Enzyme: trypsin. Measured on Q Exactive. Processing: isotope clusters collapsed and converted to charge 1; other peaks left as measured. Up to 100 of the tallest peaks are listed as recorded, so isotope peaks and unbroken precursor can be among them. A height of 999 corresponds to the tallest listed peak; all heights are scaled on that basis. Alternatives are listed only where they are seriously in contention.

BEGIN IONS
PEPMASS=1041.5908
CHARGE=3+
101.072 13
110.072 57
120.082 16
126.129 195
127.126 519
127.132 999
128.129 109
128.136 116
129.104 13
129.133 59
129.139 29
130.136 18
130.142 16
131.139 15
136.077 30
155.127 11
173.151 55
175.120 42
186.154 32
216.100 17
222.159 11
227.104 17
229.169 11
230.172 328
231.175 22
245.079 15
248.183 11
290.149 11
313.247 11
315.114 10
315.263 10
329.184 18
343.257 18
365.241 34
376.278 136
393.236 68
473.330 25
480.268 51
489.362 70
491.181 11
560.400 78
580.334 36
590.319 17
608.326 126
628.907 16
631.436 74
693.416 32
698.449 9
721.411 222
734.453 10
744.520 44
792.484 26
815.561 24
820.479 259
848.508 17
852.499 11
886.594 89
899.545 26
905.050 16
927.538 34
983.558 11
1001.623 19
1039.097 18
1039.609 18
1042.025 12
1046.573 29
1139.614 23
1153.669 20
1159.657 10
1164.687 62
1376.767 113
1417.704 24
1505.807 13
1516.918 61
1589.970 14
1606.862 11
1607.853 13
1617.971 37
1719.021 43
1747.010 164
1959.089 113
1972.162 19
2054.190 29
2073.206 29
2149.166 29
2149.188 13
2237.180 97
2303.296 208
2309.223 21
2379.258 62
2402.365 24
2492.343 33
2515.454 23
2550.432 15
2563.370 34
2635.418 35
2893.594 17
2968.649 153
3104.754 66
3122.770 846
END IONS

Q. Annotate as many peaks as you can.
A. imm. Q = 101.072, reporter ion = 126.129, reporter ion = 127.126, reporter ion = 127.132, reporter ion = 128.129, reporter ion = 128.136, reporter ion = 129.133, reporter ion = 129.139, reporter ion = 130.136, reporter ion = 130.142, reporter ion = 131.139, imm. Y = 136.077, internal SQ = 216.100, internal PE = 227.104, intact tag = 230.172, intact tag isotope = 231.175, internal SQL = 329.184, a1 = 365.241, y1 = 376.278, b1 = 393.236, b2 = 480.268, y2 = 489.362, internal PDYD = 491.181, y3 = 560.400, a3 = 580.334, b3-18 = 590.319, b3 = 608.326, y4 = 631.436, a4 = 693.416, b4 = 721.411, y5 = 744.520, a5 = 792.484, y6 = 815.561, b5 = 820.479, y7 = 886.594, internal PEIK(+229.16)TE = 927.538, y8 = 1001.623, y15^2+ = 1039.097, b7 = 1046.573, b8 = 1159.657, y9 = 1164.687, y11 = 1376.767, y12 = 1505.807, b9 = 1516.918, a10 = 1589.970, y13 = 1606.862, y13 isotope = 1607.853, b10 = 1617.971, a11 = 1719.021, b11 = 1747.010, b13 = 1959.089, b15 = 2237.180, y17 = 2303.296, b17 = 2379.258, y18 = 2402.365, b18 = 2492.343, y19 = 2515.454, b19 = 2563.370, p = 3122.770

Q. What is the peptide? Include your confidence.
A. (+229.16)-YSQLVPEIK(+229.16)TEPDYDAALAALK(+229.16) (prob. 0.99)

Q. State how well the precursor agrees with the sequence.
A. Expected m/z 1041.5913; deviation -0.4 ppm.

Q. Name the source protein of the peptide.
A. Thiol peroxidase (tpx, Q0K6X1), residues 145 to 166.